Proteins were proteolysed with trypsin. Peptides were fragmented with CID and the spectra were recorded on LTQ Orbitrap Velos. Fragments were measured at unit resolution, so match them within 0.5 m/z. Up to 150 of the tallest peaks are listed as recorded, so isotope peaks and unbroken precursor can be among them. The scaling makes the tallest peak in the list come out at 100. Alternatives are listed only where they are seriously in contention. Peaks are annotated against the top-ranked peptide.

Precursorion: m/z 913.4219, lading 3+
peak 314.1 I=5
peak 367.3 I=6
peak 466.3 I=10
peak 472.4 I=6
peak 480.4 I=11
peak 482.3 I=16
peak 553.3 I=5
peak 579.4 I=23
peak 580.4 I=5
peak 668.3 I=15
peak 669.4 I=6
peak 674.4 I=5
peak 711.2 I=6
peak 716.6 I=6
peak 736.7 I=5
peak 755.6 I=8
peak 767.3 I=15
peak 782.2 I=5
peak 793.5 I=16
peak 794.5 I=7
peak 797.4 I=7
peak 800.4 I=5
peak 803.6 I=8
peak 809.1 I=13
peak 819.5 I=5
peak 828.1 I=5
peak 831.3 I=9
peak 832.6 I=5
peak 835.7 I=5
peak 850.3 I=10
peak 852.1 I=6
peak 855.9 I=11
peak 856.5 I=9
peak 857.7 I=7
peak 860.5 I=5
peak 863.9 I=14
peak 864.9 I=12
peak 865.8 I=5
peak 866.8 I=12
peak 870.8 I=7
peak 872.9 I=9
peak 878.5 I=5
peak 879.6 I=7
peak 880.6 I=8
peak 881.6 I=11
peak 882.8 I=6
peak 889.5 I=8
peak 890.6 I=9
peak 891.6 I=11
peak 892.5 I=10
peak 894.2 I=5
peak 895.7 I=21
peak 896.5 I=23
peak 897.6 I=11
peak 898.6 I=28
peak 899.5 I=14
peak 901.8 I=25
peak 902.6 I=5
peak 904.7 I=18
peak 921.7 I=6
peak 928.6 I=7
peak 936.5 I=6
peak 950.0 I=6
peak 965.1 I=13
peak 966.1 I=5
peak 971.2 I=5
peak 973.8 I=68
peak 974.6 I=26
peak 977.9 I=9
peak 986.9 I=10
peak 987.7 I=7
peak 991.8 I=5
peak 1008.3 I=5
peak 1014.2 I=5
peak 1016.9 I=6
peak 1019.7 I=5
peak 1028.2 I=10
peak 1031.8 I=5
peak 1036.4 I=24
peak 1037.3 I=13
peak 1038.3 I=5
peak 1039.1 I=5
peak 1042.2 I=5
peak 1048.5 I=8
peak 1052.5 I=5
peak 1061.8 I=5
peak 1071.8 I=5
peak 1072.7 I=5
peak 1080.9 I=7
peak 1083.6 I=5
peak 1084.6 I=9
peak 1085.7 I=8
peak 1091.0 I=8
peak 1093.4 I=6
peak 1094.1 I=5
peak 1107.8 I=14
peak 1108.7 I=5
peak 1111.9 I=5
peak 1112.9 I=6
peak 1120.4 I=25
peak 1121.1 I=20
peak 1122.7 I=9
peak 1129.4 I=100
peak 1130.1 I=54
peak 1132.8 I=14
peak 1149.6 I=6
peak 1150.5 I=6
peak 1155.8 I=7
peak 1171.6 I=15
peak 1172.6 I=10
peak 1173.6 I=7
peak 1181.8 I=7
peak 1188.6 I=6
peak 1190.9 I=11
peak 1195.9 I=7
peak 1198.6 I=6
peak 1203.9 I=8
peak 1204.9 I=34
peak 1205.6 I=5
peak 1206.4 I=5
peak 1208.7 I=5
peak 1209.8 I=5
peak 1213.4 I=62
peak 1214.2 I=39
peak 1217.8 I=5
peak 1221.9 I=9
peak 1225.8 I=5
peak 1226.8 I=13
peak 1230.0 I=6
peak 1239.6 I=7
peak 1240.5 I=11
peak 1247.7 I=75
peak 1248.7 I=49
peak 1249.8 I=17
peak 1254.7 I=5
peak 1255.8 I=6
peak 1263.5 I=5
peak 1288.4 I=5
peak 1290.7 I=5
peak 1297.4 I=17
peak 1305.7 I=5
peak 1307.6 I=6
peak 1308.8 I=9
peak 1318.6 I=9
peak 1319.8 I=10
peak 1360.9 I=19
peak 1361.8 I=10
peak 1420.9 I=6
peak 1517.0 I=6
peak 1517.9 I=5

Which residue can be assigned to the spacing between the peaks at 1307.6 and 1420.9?
That is a gap of 113.3, so it matches leucine or isoleucine (L/I) (residue mass 113.1).

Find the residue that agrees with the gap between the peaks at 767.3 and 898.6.
The residue matching the gap of 131.3 is methionine (M), residue mass 131.0.

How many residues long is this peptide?
Residues: 24.

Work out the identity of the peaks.
314.1 -> b3+ | 482.3 -> b5+ | 553.3 -> y4+ | 579.4 -> b6+ | 580.4 -> b6+ iso1 | 668.3 -> y5+ | 669.4 -> y5+ iso1 | 767.3 -> y6+ | 793.5 -> b8+ | 794.5 -> b8+ iso1 | 809.1 -> y13++ | 889.5 -> b9-H2O+ | 898.6 -> y7+ | 899.5 -> y7+ iso1 | 973.8 -> y16++ | 986.9 -> b18++ | 1036.4 -> b19++ | 1084.6 -> y8+ | 1085.7 -> y8+ iso1 | 1122.7 -> b11+ | 1129.4 -> y19++ | 1171.6 -> y9+ | 1172.6 -> y9+ iso1 | 1213.4 -> y21++ | 1307.6 -> b13+ | 1318.6 -> y10+ | 1420.9 -> b14+

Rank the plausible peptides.
VDVPAPDVNTNGQIM[Oxidation]SWMVDEYNK (confident, 99%)

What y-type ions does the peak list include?
y4, y5, y6, y7, y8, y9, y10, y13, y16, y19 and y21.

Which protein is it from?
NAD-specific glutamate dehydrogenase (gluD, P27346), residues 141 to 164 (shared; other genes: 1).

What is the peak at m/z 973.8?
It is y16++ at m/z 973.8: the last 16 residues (NTNGQIMSWMVDEYNK), charge 2+.